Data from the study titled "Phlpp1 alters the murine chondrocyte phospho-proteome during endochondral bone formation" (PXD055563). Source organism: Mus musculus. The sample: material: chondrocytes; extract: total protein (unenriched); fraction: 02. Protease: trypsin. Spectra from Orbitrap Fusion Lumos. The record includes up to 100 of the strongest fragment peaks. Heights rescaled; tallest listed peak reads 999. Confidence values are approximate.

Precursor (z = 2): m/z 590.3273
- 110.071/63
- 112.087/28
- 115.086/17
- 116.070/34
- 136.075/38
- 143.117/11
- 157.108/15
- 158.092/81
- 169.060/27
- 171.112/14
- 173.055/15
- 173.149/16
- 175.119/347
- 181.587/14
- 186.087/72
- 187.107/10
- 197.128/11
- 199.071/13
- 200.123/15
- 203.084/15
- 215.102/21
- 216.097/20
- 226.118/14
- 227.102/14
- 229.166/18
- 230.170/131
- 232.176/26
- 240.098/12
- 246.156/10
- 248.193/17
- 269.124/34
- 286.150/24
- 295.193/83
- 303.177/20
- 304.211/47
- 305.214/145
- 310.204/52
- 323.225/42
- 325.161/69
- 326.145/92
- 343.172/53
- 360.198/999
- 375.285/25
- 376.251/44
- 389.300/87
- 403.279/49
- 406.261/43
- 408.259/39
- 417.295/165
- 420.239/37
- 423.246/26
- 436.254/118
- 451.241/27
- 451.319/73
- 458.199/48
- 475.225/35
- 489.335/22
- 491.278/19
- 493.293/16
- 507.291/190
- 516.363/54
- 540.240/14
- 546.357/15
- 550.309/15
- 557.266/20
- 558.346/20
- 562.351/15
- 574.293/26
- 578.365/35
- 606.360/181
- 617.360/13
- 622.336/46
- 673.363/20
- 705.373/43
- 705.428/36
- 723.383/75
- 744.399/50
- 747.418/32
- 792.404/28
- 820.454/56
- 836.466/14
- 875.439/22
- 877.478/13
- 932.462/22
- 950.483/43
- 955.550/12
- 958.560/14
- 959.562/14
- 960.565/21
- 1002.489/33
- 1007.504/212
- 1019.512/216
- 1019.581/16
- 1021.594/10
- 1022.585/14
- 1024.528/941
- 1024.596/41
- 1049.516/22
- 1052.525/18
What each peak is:
112.09: imm. R-NH3
157.11: y1-H2O
158.09: y1-NH3
175.12: y1
286.15: y2-NH3
303.18: y2
305.21: tag ion
343.17: y3-NH3
360.20: y3
408.26: a1
436.25: b1
458.20: y4-NH3
475.23: y4
507.29: b2
557.27: y5-NH3
574.29: y5
578.37: a3
606.36: b3
673.36: y6
705.43: b4
744.40: y7
820.45: b5
877.48: b6
Possible sequences:
1) [TMTpro]-MAVVDGQR, secure
Modifications: a TMTpro tag on the N-terminus
Formula: C43[13C]7H87N13[15N]2O15S
Monoisotopic mass: 1178.6402 Da
Precursor error: -0.2 ppm
Backbone bonds with an ion: 7 of 7
Source protein: DNA mismatch repair protein Msh2 (Msh2, P43247)
Neutral mass: 1178.640 Da